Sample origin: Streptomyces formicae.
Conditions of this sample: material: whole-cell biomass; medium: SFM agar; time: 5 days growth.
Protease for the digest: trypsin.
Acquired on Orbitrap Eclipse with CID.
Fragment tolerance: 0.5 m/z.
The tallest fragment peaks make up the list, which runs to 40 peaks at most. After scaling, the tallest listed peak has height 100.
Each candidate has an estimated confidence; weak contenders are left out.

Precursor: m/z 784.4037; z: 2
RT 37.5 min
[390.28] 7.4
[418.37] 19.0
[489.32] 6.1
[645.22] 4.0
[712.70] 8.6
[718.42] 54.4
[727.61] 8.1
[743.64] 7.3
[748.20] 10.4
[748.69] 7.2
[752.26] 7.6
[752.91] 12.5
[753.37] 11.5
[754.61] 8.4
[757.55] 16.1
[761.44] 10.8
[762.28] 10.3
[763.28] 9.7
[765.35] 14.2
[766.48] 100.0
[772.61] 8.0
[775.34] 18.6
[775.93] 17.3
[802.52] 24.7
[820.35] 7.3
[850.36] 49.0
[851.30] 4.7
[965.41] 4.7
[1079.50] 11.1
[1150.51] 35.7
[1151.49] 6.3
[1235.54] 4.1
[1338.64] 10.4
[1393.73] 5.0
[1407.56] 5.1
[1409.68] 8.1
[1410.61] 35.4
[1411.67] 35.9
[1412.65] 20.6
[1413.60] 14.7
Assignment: (+304.21)-IANDSGGSASATGR (99%)
Modifications: a TMTpro tag on the N-terminus | Molecular formula: C56[13C]7H107N19[15N]2O25 | Theoretical neutral mass: 1566.7923 Da | Error: +0.4 ppm | Bond coverage: 6 of 13 | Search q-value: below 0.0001 | From protein: Rho termination factor N-terminal domain-containing protein (KY5_7840c, A0A291QMS4) | Precursor neutral mass: 1566.793 Da | Stretches of unproven order: S5-A11, T12-G13
Explained peaks:
850.36 → y10
965.41 → y11
1079.50 → y12
1150.51 → y13
418.37 → b1
489.32 → b2
718.42 → b4
1235.54 → b11
1393.73 → b13
390.28 → a1
775.34 → prec-H2O²⁺
851.30 → y10 iso1
1151.49 → y13 iso1